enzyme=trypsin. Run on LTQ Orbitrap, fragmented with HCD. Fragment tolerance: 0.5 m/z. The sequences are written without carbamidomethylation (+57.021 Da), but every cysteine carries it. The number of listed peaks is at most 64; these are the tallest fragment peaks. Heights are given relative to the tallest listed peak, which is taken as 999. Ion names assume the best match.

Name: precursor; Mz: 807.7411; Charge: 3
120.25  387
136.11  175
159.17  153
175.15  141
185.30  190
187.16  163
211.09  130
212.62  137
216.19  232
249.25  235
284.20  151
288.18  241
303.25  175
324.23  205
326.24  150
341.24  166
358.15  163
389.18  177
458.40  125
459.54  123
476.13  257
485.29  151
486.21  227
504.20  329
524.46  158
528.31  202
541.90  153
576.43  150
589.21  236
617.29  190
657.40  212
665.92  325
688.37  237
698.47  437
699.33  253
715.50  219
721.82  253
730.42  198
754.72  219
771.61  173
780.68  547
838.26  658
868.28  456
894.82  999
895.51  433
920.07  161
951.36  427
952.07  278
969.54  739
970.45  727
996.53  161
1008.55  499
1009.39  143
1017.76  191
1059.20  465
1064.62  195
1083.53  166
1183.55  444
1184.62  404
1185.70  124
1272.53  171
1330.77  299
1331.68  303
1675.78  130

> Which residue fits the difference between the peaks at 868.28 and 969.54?
With a residue mass of 101.05, threonine (T) matches the gap of 101.26.

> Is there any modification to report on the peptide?
None.

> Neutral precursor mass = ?
2420.201 Da = 3 × (m/z − 1.00728).

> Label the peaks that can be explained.
175.15: y1; 303.25: y2; 698.47: y5; 868.28: y7; 969.54: y8; 485.29: y8^2; 541.90: y9^2; 1183.55: y10; 1330.77: y11; 665.92: y11^2; 780.68: y13^2; 838.26: y14^2; 894.82: y15^2; 951.36: y16^2; 159.17: b2; 1064.62: y9-18; 771.61: y13-18^2; 288.18: b3-18; 389.18: b4-18; 504.20: b5-17; 617.29: b6-17; 120.25: Imm-F; 699.33: y5 13C; 1184.62: y10 13C; 1331.68: y11 13C

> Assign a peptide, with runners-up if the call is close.
ASFTNIIDTQFTITGLHEEQR (prob. 99%)

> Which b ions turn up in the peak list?
b2.